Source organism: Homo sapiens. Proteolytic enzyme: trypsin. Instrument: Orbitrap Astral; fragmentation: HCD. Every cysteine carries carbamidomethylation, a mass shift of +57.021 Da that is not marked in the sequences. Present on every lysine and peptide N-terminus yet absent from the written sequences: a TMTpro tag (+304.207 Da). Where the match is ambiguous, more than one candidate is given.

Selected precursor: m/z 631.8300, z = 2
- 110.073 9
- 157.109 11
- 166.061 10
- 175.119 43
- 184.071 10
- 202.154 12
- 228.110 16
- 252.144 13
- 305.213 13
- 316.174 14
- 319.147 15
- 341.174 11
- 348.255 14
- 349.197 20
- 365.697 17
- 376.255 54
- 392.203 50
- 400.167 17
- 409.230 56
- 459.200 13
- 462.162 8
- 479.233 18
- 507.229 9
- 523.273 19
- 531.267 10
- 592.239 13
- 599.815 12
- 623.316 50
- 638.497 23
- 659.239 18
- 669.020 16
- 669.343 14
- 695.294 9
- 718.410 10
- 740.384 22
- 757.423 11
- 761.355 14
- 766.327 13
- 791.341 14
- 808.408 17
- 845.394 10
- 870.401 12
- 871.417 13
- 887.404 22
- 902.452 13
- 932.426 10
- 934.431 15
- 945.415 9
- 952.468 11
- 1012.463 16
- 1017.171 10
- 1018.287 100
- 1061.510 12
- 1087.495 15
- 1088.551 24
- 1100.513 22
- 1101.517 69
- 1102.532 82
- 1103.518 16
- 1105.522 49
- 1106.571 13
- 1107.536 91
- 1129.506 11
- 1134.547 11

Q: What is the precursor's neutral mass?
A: The value is 1261.645 Da, the product of (m/z − 1.00728) and 2.

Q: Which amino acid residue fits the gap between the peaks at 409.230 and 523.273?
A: A gap of 114.043 fits asparagine (N), residue mass 114.043.

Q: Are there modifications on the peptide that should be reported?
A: No modifications to list.

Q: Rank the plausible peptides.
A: {"ASYNNPHR": 0.90}

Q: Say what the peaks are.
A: 110.07 [immonium H] | 157.11 [y1-H2O] | 175.12 [y1] | 305.21 [whole tag] | 348.26 [a1] | 376.26 [b1] | 392.20 [y3-NH3] | 409.23 [y3] | 523.27 [y4] | 623.32 [parent-NH3^2] | 740.38 [b4] | 870.40 [y7-NH3] | 887.40 [y7] | 1088.55 [b7]

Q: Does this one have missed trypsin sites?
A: It has none.

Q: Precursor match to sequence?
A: With a calculated m/z of 631.8317, the error comes to -2.7 ppm.

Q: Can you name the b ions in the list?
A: b1, b4 and b7.

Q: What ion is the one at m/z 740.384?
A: m/z 740.384, ion b4, the first 4 residues (ASYN), charge 1+.